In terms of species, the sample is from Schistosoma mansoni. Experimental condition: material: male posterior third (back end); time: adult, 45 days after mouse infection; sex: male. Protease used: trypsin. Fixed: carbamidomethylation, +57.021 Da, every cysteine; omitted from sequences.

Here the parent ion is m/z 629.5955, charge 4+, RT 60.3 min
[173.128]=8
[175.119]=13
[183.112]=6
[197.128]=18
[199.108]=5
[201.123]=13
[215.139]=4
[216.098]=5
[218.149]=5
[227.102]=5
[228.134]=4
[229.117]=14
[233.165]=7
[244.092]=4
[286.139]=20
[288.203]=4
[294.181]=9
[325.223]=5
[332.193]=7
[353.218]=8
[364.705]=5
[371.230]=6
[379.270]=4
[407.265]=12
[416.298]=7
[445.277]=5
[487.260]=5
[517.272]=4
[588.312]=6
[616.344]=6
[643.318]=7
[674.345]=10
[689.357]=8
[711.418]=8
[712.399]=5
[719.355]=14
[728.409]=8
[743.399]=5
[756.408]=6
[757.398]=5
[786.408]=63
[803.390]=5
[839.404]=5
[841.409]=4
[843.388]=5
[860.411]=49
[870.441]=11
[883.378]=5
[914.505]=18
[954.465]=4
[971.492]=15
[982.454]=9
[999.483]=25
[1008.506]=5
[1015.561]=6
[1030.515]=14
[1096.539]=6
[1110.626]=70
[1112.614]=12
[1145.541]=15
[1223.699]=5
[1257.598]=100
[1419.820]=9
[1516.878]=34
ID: KRDENLNEPPVIPVKPTTGSAPR
Estimated probability: 99%
Competing matches: n/a
PTMs: none
Molecular formula: C109H183N33O35
Cleavages seen: 13 of 22
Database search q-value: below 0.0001
From protein: RNA-directed DNA polymerase (Q6IFU0)
Position in protein: 7-29
Organism: Schistosoma mansoni
Neutral mass: 2514.353 Da
Fragment matches:
ion	m/z
y(1)	175.119
y(5)	487.260
y(6)	588.312
y(7)	689.357
y(8)	786.408
y(9)	914.505
y(11)	1110.626
y(12)	1223.699
y(14)	1419.820
y(15)	1516.878
b(5)	643.318
b(6)	756.408
b(7)	870.441
b(8)	999.483
b(9)	1096.539
b(8)-NH3	982.454
a(6)	728.409
a(8)	971.492
internal-GSA	216.098
internal-PPV	294.181
internal-PVK	325.223
internal-PPVI	407.265
Likely also present: LDGLGENDLNAK, 2+, precursor 629.82. Ions: y(2) 218.149, b(2) 229.117, b(3) 286.139, y(3) 332.193, y(4) 445.277, y(6) 674.345, y(7) 803.390, y(8) 860.411, y(10) 1030.515, y(11) 1145.541